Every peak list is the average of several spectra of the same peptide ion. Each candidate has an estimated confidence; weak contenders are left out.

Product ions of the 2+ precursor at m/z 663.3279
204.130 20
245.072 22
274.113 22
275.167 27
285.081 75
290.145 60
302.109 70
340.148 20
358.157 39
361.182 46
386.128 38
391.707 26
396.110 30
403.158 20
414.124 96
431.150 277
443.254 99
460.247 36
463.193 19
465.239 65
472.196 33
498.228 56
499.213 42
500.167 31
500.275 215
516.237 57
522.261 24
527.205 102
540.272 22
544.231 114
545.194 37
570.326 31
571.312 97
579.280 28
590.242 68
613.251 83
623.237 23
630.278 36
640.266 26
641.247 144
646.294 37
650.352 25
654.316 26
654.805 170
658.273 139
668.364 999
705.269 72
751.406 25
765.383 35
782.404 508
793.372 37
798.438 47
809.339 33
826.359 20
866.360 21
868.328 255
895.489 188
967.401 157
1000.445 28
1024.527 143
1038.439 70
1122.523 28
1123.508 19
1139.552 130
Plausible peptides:
- WDELNPAGPAAGK - secure
Calculated mass: 1324.6412 Da
Explained intensity: 69%
Backbone bonds with an ion: 10 of 12
Assigned peaks:
ion	m/z
y2	204.130
internal DE	245.072
a2	274.113
y3	275.167
b2	302.109
internal DEL-H2O	340.148
internal DEL	358.157
y9++	391.707
a3	403.158
b3	431.150
y5	443.254
internal PAGPAA	465.239
internal DELN	472.196
y6	500.275
a4	516.237
b4	544.231
y7	571.312
a5	630.278
b5-H2O	640.266
b5-NH3	641.247
p-H2O++	654.316
p-NH3++	654.805
b5	658.273
y8	668.364
y9-NH3	765.383
y9	782.404
b7-NH3	809.339
b7	826.359
b8-NH3	866.360
y10	895.489
y11	1024.527
y12	1139.552

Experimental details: Sample source (organism): Zea mays. Which fragmentation method? CID.